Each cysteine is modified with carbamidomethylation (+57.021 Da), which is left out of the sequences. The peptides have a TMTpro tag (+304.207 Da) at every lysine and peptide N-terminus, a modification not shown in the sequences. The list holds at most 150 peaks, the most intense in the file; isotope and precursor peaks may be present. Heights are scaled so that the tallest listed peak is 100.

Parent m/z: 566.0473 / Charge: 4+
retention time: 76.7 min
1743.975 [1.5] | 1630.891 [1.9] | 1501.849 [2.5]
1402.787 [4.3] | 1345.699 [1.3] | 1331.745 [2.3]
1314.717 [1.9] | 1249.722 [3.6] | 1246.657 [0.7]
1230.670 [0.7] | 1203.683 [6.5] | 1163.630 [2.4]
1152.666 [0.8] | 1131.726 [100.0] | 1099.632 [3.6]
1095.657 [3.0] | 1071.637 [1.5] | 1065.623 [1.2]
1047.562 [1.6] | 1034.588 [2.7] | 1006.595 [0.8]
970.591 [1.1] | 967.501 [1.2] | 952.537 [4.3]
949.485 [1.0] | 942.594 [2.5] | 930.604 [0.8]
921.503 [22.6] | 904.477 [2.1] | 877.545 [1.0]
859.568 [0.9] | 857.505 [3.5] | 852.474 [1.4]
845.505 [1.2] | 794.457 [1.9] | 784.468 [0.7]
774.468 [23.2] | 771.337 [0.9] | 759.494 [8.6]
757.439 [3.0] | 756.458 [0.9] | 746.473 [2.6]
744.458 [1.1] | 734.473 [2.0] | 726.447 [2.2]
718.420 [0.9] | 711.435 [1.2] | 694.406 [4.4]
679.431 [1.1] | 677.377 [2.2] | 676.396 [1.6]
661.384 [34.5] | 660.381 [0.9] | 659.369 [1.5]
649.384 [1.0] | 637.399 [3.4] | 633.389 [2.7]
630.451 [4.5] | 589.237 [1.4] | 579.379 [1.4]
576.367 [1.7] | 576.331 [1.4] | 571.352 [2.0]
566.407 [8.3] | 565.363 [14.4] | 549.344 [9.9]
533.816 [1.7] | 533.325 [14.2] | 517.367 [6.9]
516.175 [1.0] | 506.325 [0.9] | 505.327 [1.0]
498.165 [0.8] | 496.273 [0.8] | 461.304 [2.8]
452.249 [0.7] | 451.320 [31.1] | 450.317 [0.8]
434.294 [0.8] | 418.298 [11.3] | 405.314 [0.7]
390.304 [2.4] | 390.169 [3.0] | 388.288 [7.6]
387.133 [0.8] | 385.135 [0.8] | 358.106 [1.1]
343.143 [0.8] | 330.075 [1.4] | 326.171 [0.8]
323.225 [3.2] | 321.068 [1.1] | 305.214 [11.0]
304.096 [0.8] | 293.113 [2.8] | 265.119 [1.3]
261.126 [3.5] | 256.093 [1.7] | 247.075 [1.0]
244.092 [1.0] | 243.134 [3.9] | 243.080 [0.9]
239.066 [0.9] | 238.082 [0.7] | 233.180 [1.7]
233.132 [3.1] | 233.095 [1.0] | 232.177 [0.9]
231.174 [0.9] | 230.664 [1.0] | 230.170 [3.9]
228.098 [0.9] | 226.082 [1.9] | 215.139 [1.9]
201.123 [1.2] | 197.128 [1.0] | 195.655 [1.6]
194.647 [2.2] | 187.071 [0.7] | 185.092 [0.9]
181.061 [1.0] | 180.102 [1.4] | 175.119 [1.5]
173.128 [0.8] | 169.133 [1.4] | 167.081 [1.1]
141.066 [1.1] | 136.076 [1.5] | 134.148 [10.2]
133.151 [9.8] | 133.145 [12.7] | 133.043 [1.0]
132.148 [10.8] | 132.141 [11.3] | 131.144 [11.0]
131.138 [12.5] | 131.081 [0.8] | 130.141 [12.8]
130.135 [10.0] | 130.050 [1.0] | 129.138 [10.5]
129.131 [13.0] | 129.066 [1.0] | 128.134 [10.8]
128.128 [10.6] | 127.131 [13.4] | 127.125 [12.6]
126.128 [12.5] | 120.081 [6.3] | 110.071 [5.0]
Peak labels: [(126.128, "tag reporter"), (127.125, "tag reporter"), (127.131, "tag reporter"), (128.128, "tag reporter"), (128.134, "tag reporter"), (129.131, "tag reporter"), (129.138, "tag reporter"), (130.135, "tag reporter"), (130.141, "tag reporter"), (131.138, "tag reporter"), (131.144, "tag reporter"), (132.141, "tag reporter"), (132.148, "tag reporter"), (133.145, "tag reporter"), (133.151, "tag reporter"), (134.148, "tag reporter"), (304.096, "internal MDG"), (305.214, "tag ion"), (390.169, "internal M(+15.99)IE"), (390.304, "a1"), (418.298, "b1"), (434.294, "y1-NH3"), (451.320, "y1"), (505.327, "a2"), (533.325, "b2"), (633.389, "a3"), (661.384, "b3"), (676.396, "y3-H2O"), (677.377, "y3-NH3"), (694.406, "y3"), (746.473, "a4"), (756.458, "b4-H2O"), (757.439, "b4-NH3"), (774.468, "b4"), (852.474, "y5"), (857.505, "b5-CH4SO"), (904.477, "b5-NH3"), (921.503, "b5"), (949.485, "y6-H2O"), (967.501, "y6"), (970.591, "b6-CH4SO"), (1006.595, "a6"), (1034.588, "b6"), (1099.632, "b7-CH4SO"), (1163.630, "b7"), (1230.670, "b8-CH4SO"), (1345.699, "b9-CH4SO")]
Matches: {"IDQLM(+15.99)IEMDGTENK": "99%"}
Calculated mass: 2260.1576 Da
Mass error: +1.1 ppm
Share of listed intensity explained: 54%
Bond coverage: 11 of 13
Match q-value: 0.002
Measured neutral mass: 2260.160 Da

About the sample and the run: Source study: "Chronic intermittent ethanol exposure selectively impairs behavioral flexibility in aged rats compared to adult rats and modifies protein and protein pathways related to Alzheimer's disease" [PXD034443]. Organism of origin: Rattus norvegicus. Recorded for this sample: material: hippocampus; time: young adult (8 weeks old at start); tmt mix: ethanol gavage and water gavage rats; fraction: 21. Proteins were proteolysed with trypsin. Analysis was carried out on Q Exactive HF.